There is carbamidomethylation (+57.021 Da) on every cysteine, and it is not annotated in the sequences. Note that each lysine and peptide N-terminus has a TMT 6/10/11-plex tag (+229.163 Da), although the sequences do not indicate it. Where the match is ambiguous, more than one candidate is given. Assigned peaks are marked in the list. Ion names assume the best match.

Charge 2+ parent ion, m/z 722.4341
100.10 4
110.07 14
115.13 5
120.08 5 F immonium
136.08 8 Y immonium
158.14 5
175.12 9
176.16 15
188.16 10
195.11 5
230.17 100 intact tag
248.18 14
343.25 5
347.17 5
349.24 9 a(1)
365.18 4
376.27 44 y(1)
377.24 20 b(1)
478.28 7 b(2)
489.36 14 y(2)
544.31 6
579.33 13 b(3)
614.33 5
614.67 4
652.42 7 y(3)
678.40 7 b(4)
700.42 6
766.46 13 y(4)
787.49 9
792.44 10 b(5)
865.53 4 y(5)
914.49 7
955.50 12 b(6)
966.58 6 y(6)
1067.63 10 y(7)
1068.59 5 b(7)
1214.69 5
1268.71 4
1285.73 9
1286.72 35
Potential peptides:
  FTTVNYLK, probability 99%
PTMs: only the fixed ones | Formula: C63[13C]8H112N12[15N]2O17 | Share of listed intensity explained: 61% | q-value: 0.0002 | Source protein: Fatty acyl-CoA reductase (NEMVEDRAFT_v1g232979, A7SBJ0) | Protein's organism: Nematostella vectensis

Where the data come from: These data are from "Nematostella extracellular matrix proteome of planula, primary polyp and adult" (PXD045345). Sampled organism(s): Nematostella vectensis. Recorded for this sample: material: decellularized mesoglea (extracellular matrix). Proteins were digested with trypsin. Instrument = Q Exactive.